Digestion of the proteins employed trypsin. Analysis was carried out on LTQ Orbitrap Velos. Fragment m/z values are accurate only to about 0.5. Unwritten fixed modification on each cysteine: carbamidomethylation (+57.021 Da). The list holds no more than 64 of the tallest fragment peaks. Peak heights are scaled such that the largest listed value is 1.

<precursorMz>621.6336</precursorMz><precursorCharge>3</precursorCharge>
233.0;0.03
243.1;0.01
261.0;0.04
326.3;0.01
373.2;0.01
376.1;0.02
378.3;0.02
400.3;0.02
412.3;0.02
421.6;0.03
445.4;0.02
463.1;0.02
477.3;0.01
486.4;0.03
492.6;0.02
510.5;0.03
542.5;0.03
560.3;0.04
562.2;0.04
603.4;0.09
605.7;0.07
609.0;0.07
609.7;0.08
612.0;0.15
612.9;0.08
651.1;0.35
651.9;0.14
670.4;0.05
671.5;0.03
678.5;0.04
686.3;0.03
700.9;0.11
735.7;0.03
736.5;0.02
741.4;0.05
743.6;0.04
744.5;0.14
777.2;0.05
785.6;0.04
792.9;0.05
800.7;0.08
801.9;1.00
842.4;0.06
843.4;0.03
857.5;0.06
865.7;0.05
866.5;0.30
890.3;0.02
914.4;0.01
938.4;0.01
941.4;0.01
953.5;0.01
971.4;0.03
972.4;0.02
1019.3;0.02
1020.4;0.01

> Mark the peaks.
233.0 = a2, 261.0 = b2, 376.1 = b3, 412.3 = y3, 463.1 = b4, 486.4 = y8++, 562.2 = b5, 651.1 = y11++, 670.4 = y5, 671.5 = y5 iso1, 700.9 = y12++, 741.4 = y6, 744.5 = y13++, 801.9 = y14++, 842.4 = y7, 843.4 = y7 iso1, 866.5 = y15++, 971.4 = y8, 972.4 = y8 iso1

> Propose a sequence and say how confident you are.
1. MEDSVGCLETAEEVK[Label:2H(4)]R[Label:13C(6)] [0.99]

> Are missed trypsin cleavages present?
Zero.

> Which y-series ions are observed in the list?
y3, y5, y6, y7, y8, y11, y12, y13, y14 and y15.